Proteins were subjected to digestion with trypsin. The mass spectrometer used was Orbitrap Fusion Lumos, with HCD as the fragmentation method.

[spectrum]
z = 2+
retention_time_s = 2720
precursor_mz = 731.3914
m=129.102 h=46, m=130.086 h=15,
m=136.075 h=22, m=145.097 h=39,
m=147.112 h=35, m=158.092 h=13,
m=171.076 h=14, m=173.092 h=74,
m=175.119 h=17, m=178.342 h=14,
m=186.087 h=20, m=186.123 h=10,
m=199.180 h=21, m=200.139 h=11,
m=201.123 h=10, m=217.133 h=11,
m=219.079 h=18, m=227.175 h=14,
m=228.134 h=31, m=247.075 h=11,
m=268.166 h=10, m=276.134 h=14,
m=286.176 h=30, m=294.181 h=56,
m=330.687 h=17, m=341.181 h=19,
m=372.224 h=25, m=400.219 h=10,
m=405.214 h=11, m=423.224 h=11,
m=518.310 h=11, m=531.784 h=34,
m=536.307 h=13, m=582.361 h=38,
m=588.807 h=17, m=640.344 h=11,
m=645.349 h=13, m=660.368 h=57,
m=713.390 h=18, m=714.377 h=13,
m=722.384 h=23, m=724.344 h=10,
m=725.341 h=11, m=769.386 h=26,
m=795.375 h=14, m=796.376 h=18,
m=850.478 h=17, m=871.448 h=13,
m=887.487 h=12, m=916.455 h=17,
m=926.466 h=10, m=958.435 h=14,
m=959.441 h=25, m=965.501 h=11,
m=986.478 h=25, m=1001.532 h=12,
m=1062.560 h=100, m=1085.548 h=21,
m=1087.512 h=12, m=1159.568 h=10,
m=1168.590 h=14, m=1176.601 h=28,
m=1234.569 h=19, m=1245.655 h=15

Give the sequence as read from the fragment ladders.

The precursor appears at m/z 731.3914 with charge 2+; its neutral mass is 1460.768 Da.

In the y series, reading runs from the C-terminus and begins at water plus a proton (19.018):
y1 147.112: +128.094 = K
y2 294.181: +147.069 = F
y3 423.224: +129.043 = E
y4 536.307: +113.083 = L/I
y5 722.384: +186.077 = W
y6 850.478: +128.094 = K
y7 965.501: +115.023 = D
y8 1062.560: +97.059 = P
y9 1176.601: +114.041 = N
Subtract the last y ion from the whole peptide (MH+): 285.17 = residues not identified by this step

b series from the N-terminal end, starting value H+ (1.007):
b2 173.092: +172.085 = a gap, perhaps A + T
b3 286.176: +113.084 = L/I
b4 400.219: +114.043 = N
b? 926.466: +526.247 = residues not identified by this step
b? 1168.590: +242.124 = a gap, perhaps E + L/I, or K + N
Last b ion to whole peptide (MH+, less water): 275.17 = a gap, perhaps F + K

Putting the steps together: <gap 172.085>LNPDKWLEFK. This is not a full sequence. Read L as L or I.

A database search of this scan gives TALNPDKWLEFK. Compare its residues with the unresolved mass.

Gap 172.085 -> TA (172.085)
Peptide mass: 1460.766 Da (calculated).

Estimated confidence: near certain, 99%
Fragment annotation:
  1062.560 y8
  173.092 b2
  294.181 y2
  129.102 y1-H2O
  145.097 a2
  147.112 y1
  531.784 y8^2
  228.134 LN internal
  286.176 b3
  1176.601 y9
  769.386 PDKWLE internal
  722.384 y5
  341.181 PDK internal
  588.807 y9^2
  850.478 y6
  130.086 y1-NH3
  1168.590 b10
  536.307 y4
  645.349 y10^2
  405.214 y3-H2O
  965.501 y7
  423.224 y3
  640.344 PDKWL internal
  200.139 LN-CO internal
  1159.568 y9-NH3
  926.466 b8
  268.166 b3-H2O
  400.219 b4
Likely interfering peptide: NAAEGTYDAVIVDSSDPIGPAK, 3+, precursor 730.69. Ions: b2 186.087, y4 372.224, y6 582.361, y9 871.448, y10 986.478, y11 1085.548